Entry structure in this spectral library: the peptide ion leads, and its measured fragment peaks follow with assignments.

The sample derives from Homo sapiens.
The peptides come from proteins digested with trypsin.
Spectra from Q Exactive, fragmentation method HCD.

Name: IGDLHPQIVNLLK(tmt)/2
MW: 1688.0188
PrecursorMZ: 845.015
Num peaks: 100
101.071 14 Imm-Q
107.967 115
110.068 14
110.072 999 Imm-H
110.075 20
115.087 67
120.081 58
123.940 19
136.076 53
138.055 18
150.066 44
155.081 16
158.092 15
159.091 20
166.061 60
171.076 38
171.113 16 b2
173.149 35
175.119 64
176.159 20
178.134 256
186.153 35
188.160 40
197.128 19
198.123 69
200.139 10
201.123 20
206.129 58
207.160 11
214.119 21
214.155 14
221.018 13
223.155 112
226.118 419
228.133 11
230.170 488 whole tag
230.182 13
234.123 61
235.118 83
235.155 36
248.180 95
251.150 156
263.150 99
274.187 16
286.140 238 b3
311.207 14
315.260 33
327.202 62 int(IVN)
339.202 200 int(PQI)
341.217 17 int(QIV)
343.254 48
345.167 65
348.005 11
371.228 74 a4
376.275 395 y1
378.177 261
395.203 105
399.223 14 b4
412.292 11
416.250 13
423.198 154 int(GDLH)
438.273 60 int(PQIV)
440.286 15 int(IVNL)
458.251 11
463.267 69
473.329 15
489.359 226 y2
490.278 11
491.259 113
507.291 18
508.288 385 a5
518.270 11 b5-H2O
530.349 18
535.287 49 b10-H2O++
536.282 191 b5
549.300 12
552.313 13 int(PQIVN)
574.352 12
586.354 14
602.444 109 y3
628.389 18
636.903 38
637.402 47
665.400 37 int(PQIVNL)
699.459 13 y4-NH3
716.485 195 y4
761.393 39 b7
778.480 13
801.477 11
815.553 187 y5
826.519 12
928.637 87 y6
932.108 11
1040.393 11
1056.698 33 y7
1136.716 13 y8-NH3
1153.750 211 y8
1154.641 11
1488.078 11
1498.521 13
How sure: 0.99